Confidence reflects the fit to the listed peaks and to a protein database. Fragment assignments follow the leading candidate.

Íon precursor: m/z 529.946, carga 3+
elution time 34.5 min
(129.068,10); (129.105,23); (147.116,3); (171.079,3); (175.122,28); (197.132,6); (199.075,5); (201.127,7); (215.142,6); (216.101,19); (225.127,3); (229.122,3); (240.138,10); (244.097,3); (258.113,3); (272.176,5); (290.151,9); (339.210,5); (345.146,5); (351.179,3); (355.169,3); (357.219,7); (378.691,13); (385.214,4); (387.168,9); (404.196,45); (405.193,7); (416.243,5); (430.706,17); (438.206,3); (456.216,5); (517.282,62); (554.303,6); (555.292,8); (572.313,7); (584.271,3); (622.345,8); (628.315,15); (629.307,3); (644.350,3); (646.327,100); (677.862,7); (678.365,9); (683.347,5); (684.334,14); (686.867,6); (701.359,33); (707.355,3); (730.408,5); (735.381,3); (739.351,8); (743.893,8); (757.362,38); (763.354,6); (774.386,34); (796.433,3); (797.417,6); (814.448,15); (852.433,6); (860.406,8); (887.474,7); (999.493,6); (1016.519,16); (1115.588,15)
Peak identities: 175.122 y_1, 290.151 y_2, 404.196 y_3, 517.282 y_4, 646.327 y_5, 774.386 y_6, 887.474 y_7, 1016.519 y_8, 1115.588 y_9, 622.345 y_10(2+), 686.867 y_11(2+), 743.893 y_12(2+), 216.101 b_2, 345.146 b_3, 572.313 b_5, 701.359 b_6, 351.179 b_6(2+), 814.448 b_7, 707.355 b_12(2+), 387.168 y_3-17, 628.315 y_5-18, 757.362 y_6-17, 378.691 y_6-18(2+), 999.493 y_8-17, 677.862 y_11-18(2+), 735.381 y_12-17(2+), 199.075 b_2-17, 456.216 b_4-17, 554.303 b_5-18, 555.292 b_5-17, 683.347 b_6-18, 684.334 b_6-17, 796.433 b_7-18, 797.417 b_7-17, 201.127 internal VE-28, 229.122 internal VE, 244.097 internal NE, 258.113 internal QE, 339.210 internal EKV-18, 357.219 internal EKV, 678.365 y_11-18(2+) 13C
What it could be:
* TNEKVELQELNDR (very likely, 90%)
Modified residues: none | Calculated mass: 1586.7900 Da | Share of listed intensity explained: 80% | Bond coverage: 12 of 12 | Residues the ladder does not order: none

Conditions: In terms of species, the sample is from Homo sapiens. The enzyme used for digestion was trypsin. Method used for fragmentation: HCD.